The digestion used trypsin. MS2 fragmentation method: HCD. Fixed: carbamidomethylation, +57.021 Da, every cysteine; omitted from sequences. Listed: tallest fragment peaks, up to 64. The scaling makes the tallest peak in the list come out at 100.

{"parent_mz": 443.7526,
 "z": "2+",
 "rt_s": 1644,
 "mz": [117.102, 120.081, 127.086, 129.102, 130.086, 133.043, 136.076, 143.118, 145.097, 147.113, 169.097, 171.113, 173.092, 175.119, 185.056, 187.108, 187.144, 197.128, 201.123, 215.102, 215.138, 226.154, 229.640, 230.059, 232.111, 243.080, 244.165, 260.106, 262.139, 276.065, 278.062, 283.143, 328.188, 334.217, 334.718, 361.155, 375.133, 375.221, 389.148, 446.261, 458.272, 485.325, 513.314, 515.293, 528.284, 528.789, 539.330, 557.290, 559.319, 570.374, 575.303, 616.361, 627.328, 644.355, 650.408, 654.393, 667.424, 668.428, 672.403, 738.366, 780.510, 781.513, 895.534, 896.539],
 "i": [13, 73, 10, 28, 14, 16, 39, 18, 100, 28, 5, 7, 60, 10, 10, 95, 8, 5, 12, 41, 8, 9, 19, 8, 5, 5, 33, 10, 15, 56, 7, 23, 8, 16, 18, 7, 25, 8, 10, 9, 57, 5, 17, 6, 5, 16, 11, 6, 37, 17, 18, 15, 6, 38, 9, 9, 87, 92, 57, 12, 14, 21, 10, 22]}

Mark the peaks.
175.12 [y1 +R], 458.27 [y4 +PVS], 229.64 [y4^2], 559.32 [y5 +T], 672.40 [y6 +L], 215.10 [b2 +DV], 328.19 [b3 +L], 654.39 [y6-H2O], 187.11 [a2]

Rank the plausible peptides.
DVLTPVSR
Confidence: strong, 95%
Alternative assignments: nothing close
Probable second peptide in the scan: TAVCDIPPRGLK, charge 3, m/z 442.91; its peaks: 147.11 [y1], 173.09 [b2], 570.37 [y5], 667.42 [y6], 780.51 [y7], 895.53 [y8]